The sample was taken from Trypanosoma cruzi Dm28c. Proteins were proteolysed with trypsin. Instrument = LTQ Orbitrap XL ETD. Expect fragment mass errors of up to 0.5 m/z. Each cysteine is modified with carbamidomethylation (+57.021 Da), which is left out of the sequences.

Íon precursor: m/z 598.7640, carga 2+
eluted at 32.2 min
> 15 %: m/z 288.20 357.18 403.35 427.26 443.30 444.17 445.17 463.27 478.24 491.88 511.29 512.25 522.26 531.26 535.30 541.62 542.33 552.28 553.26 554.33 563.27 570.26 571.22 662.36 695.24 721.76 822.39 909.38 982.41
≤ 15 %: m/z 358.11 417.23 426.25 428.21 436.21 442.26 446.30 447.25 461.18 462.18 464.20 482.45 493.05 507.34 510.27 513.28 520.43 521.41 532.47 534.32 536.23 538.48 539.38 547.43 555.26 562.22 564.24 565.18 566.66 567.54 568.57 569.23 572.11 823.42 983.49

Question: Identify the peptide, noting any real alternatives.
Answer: LTCCMQDIR [high, 99%]

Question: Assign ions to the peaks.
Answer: y2 (288.20); b3-H2O (357.18); y3 (403.35); y7 2+ (491.88); y4 (531.26); b4 (535.30); y8 2+ (542.33); y5 (662.36); y6 (822.39); y6 isotope (823.42); b7 (909.38); y7 (982.41); y7 isotope (983.49)

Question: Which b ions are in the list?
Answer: b4 and b7.

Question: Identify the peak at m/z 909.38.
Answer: m/z: 909.38 | Ion: b7 | Description: the first 7 residues (LTCCMQD), charge 1+